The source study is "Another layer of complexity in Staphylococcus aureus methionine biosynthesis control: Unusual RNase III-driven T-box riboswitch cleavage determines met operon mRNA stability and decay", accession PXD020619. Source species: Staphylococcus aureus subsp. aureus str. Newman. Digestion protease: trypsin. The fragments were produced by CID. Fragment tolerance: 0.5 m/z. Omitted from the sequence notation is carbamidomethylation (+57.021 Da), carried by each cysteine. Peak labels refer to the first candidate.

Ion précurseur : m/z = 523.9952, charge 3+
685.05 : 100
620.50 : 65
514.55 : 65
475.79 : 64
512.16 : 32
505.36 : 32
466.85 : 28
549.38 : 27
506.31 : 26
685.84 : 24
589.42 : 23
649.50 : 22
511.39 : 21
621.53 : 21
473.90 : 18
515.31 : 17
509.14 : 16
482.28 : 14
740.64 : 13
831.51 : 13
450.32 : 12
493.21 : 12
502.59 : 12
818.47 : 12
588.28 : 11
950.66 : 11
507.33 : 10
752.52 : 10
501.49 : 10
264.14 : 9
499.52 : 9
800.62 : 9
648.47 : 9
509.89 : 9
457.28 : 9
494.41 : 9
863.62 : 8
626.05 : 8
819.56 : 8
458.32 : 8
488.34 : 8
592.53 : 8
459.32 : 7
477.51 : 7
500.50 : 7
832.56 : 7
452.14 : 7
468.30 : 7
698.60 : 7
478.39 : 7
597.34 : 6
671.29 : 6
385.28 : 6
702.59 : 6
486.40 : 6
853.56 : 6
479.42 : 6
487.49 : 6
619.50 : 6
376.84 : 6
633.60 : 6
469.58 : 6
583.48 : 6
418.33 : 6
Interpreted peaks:
- 376.84: y7(2+)
- 418.33: y8-H2O(2+)
- 450.32: b4
- 475.79: y9(2+)
- 482.28: b9-H2O(2+)
- 511.39: y10(2+)
- 549.38: b5
- 589.42: y6
- 620.50: b6
- 621.53: b6 isotope
- 702.59: y14(2+)
- 752.52: y7
- 818.47: b8
- 853.56: y8
- 950.66: y9
Sequence: R[+10.0083]IAVVAPTYAGGLK[+8.0142]K[+8.0142] [confident, 99%]
Modified residues: a heavy SILAC label on R1, a heavy SILAC label on K14 and a heavy SILAC label on K15
Mass error: +1.6 ppm
Bond coverage: 7 of 14
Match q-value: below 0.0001
Source protein: Iron compound ABC transporter, iron compound-binding protein (NWMN_2185, A0A0H3KA04)
Position in protein: 49-63
Organism: Staphylococcus aureus